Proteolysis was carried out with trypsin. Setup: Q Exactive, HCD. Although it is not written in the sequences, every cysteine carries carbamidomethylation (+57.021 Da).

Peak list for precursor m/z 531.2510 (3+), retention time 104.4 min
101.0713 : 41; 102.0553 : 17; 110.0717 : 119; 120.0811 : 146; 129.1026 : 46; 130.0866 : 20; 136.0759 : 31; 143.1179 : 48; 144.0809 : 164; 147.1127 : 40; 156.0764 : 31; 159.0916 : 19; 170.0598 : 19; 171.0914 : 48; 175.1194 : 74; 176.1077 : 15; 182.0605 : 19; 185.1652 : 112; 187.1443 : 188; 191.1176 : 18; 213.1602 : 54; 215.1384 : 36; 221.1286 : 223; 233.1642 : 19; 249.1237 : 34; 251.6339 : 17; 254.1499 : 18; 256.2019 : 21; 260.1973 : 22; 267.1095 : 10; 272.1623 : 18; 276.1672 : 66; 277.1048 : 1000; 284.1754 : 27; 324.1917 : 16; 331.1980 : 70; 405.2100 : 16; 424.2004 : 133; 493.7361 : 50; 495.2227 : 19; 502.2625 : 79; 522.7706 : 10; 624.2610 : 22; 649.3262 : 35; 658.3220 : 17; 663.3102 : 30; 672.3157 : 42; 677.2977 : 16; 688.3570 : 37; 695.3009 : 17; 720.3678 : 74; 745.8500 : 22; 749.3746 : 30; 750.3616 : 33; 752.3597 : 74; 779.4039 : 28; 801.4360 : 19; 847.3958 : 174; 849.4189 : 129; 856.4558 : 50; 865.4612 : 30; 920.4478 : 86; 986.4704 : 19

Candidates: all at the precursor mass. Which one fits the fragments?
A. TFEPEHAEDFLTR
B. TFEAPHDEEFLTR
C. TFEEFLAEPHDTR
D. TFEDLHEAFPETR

D, peptide TFEDLHEAFPETR. b and y ions that find a matching peak: 5 for A, 5 for B, 5 for C and 13 for D.

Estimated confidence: very high, 99%
Assignments:
y1	175.1194
y2	276.1672
y3	405.2100
y4	502.2625
y4^2+	251.6339
y5	649.3262
y6	720.3678
y7	849.4189
y8	986.4704
y8^2+	493.7361
y11^2+	672.3157
y12^2+	745.8500
b2	249.1237
y11-H2O^2+	663.3102
a2	221.1286
int(EDLH)	495.2227
Imm-E	102.0553
Imm-H	110.0717
Imm-F	120.0811